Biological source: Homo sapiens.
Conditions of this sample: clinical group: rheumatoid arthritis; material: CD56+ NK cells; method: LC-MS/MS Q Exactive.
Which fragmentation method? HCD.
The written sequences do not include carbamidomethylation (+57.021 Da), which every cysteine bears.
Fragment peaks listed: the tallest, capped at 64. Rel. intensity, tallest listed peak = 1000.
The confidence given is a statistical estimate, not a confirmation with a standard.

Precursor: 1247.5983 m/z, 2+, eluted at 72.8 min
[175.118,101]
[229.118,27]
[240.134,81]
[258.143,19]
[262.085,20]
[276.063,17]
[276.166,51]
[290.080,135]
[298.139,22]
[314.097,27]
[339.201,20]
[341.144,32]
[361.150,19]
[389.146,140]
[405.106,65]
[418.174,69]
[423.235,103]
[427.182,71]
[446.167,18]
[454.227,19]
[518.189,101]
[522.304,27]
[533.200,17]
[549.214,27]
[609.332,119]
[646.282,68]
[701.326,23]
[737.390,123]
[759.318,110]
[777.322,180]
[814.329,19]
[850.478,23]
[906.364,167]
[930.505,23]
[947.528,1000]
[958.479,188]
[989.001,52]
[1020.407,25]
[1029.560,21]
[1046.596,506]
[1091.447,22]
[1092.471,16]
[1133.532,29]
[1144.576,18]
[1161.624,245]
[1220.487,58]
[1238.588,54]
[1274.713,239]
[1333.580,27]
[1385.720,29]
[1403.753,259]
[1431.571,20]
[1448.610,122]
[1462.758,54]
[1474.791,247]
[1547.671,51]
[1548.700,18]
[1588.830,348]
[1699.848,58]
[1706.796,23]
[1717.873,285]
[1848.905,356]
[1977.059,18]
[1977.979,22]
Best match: IDCEKMENAELDVPIQSVFTR
How sure: high
Lower-ranked matches: nothing close
Chemical formula: C106H172N28O37S2
Monoisotopic mass: 2493.1880 Da
Precursor error: -2.4 ppm
Intensity explained: 91%
Source protein: Thrombospondin-1 (THBS1, P07996)
Location: 169-189
Species: Homo sapiens
Observed mass: 2493.182 Da
Peak annotations: {"175.118": "y1", "229.118": "b2", "240.134": "int. EK-H2O", "258.143": "int. EK", "262.085": "int. CE-CO", "276.063": "int. DC", "276.166": "y2", "290.080": "int. CE", "339.201": "int. PIQ", "361.150": "a3", "389.146": "b3", "405.106": "int. DCE", "418.174": "int. CEK", "423.235": "y3", "446.167": "int. MENA", "518.189": "b4", "522.304": "y4", "533.200": "int. DCEK", "549.214": "int. CEKM", "609.332": "y5", "646.282": "b5", "737.390": "y6", "759.318": "b6-H2O", "777.322": "b6", "850.478": "y7", "906.364": "b7", "930.505": "y8-NH3", "947.528": "y8", "989.001": "y17(2+)", "1020.407": "b8", "1029.560": "y9-NH3", "1046.596": "y9", "1091.447": "b9", "1133.532": "y19(2+)", "1161.624": "y10", "1220.487": "b10", "1238.588": "precursor-H2O(2+)", "1274.713": "y11", "1333.580": "b11", "1385.720": "y12-H2O", "1403.753": "y12", "1431.571": "b12-NH3", "1448.610": "b12", "1474.791": "y13", "1547.671": "b13", "1588.830": "y14", "1699.848": "y15-H2O", "1717.873": "y15", "1848.905": "y16"}